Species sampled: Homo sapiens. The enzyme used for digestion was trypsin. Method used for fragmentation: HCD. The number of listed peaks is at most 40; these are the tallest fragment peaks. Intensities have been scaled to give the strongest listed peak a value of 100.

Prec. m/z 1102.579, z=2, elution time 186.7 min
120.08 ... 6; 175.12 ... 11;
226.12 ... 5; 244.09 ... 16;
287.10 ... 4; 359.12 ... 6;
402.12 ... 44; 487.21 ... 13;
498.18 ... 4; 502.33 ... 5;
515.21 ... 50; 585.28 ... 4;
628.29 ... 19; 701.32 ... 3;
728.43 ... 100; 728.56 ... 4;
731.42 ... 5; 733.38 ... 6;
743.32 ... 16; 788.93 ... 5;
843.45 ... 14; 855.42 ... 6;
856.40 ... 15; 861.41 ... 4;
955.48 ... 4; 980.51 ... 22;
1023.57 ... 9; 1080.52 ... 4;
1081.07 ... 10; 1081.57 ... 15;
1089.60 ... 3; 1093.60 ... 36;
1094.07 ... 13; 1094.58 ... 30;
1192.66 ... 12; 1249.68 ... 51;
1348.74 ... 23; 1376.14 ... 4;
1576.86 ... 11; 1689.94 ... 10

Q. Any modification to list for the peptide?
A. Yes. Modification entry: carbamylation on the N-terminus.

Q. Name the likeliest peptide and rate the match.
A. (carb)-DQDILDLVGVLHDPETLLR (99%)

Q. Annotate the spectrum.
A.
175.12: y1
244.09: QD internal
287.10: b2
402.12: b3
487.21: a4
498.18: b4-NH3
502.33: y4
515.21: b4
628.29: b5
728.43: y6
731.42: y13 2+
743.32: b6
788.93: y14 2+
843.45: y7
856.40: b7
955.48: b8
980.51: y8
1023.57: y18 2+
1093.60: y9
1094.07: p-NH3 2+
1094.58: p-NH3 2+ isotope
1192.66: y10
1249.68: y11
1348.74: y12
1576.86: y14
1689.94: y15

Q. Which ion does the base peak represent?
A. The annotation at m/z 728.43 is y6, which stands for the last 6 residues (PETLLR), charge 1+.